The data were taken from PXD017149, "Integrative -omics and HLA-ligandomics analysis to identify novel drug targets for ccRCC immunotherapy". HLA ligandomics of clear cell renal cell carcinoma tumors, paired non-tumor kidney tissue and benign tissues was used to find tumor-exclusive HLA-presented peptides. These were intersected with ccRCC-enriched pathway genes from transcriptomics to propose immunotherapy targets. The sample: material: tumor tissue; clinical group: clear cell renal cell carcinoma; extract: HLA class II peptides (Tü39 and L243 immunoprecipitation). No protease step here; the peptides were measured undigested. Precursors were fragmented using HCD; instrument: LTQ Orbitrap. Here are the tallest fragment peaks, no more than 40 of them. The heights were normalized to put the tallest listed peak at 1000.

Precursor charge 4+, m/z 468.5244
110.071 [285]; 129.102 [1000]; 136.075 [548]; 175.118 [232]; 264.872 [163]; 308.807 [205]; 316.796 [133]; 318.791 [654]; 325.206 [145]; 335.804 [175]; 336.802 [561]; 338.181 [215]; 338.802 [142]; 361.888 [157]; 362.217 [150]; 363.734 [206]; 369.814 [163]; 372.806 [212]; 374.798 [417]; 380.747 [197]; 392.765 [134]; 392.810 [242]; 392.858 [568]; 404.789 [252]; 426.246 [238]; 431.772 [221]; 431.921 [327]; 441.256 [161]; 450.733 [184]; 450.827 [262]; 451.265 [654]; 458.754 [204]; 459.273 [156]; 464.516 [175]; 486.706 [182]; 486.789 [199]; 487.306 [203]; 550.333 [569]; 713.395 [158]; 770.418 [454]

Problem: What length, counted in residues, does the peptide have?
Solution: Its length is 15 residues.

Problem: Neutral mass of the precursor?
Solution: The m/z less the proton mass (1.00728), all multiplied by 4, is 1870.068 Da.

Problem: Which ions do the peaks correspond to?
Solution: 451.265 (y(3)) | 550.333 (y(4)) | 136.075 (immonium Y) | 770.418 (y(6)) | 175.118 (y(1)) | 338.181 (y(2)) | 487.306 (b(8)^2) | 441.256 (b(11)^3) | 713.395 (y(5)) | 325.206 (b(8)^3)

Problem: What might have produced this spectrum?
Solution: RRLGYKAKQGYVIYR, 99%

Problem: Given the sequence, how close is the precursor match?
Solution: Error -0.3 ppm vs. calculated m/z 468.5245.